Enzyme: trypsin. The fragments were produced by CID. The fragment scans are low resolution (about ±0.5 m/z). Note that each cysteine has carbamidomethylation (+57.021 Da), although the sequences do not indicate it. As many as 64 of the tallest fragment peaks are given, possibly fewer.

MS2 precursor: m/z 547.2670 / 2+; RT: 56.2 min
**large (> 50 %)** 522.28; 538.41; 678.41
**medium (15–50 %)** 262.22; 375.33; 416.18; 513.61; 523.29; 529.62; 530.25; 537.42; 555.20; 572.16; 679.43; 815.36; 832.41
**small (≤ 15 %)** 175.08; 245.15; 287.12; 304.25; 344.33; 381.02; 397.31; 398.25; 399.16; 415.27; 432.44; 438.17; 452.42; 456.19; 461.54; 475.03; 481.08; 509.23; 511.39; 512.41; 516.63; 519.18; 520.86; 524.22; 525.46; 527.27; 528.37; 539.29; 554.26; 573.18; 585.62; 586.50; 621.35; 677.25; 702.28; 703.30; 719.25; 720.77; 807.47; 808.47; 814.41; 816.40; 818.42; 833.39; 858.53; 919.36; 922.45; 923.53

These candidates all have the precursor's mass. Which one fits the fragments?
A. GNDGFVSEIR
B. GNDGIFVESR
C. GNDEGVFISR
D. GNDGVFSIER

Chosen: C (GNDEGVFISR). The counts of b and y ions that match are 10 for A, 12 for B, 16 for C and 11 for D.

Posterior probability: 0.99
Annotation:
522.28	y4
538.41	p-H2O++
678.41	y6
262.22	y2
523.29	y4 isotope
375.33	y3
832.41	b8
572.16	b6
555.20	b6-NH3
416.18	b4
679.43	y6 isotope
815.36	b8-NH3
398.25	b4-H2O
702.28	b7-NH3
922.45	y8
621.35	y5
807.47	y7
554.26	b6-H2O
719.25	b7
833.39	b8 isotope
287.12	b3
573.18	b6 isotope
456.19	b5-NH3
703.30	b7-NH3 isotope
808.47	y7 isotope
923.53	y8 isotope
245.15	y2-NH3
814.41	b8-H2O
816.40	b8-NH3 isotope
919.36	b9
175.08	y1